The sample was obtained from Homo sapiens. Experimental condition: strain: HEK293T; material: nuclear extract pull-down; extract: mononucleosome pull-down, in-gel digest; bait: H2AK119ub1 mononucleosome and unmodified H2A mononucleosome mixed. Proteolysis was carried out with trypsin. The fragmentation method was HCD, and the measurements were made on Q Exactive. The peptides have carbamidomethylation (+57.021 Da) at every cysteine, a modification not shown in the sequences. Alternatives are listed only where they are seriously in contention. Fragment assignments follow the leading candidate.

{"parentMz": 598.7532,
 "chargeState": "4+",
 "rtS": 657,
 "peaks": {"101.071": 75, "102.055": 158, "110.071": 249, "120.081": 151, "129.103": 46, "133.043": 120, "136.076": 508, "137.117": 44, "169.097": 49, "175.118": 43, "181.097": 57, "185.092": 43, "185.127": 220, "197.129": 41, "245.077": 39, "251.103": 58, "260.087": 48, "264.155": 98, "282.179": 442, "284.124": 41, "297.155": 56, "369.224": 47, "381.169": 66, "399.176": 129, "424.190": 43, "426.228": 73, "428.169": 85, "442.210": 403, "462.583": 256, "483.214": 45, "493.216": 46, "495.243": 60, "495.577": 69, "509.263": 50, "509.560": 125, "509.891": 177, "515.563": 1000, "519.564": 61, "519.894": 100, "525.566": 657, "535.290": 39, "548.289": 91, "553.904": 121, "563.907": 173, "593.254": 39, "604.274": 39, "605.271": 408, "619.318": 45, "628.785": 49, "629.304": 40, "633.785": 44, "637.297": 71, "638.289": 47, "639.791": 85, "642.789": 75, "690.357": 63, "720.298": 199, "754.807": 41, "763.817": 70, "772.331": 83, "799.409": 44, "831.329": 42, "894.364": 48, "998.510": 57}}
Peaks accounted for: Imm-E = 102.055, Imm-H = 110.071, Imm-F = 120.081, Imm-C(cam) = 133.043, Imm-Y = 136.076, y1 = 185.127, int(SGD) = 260.087, y2 = 282.179, b3-18 = 381.169, b3 = 399.176, y3 = 442.210, b9(2+) = 593.254, y4 = 605.271, b10-18(2+) = 633.785, b10(2+) = 642.789, y5 = 720.298, b13-17(2+) = 763.817, b13(2+) = 772.331, y6-18 = 831.329, b15(2+) = 894.364
Interpretation: FNHHCK(+8.01)DHTVSGDEDYCPR(+10.01)
Probability correct: 99%
Calculated mass: 2390.9876 Da; Precursor mass error: -1.6 ppm; Intensity explained: 43%; Cleavages seen: 9 of 18; Residues the ladder does not order: F1-H3, H4-T9, S11-D13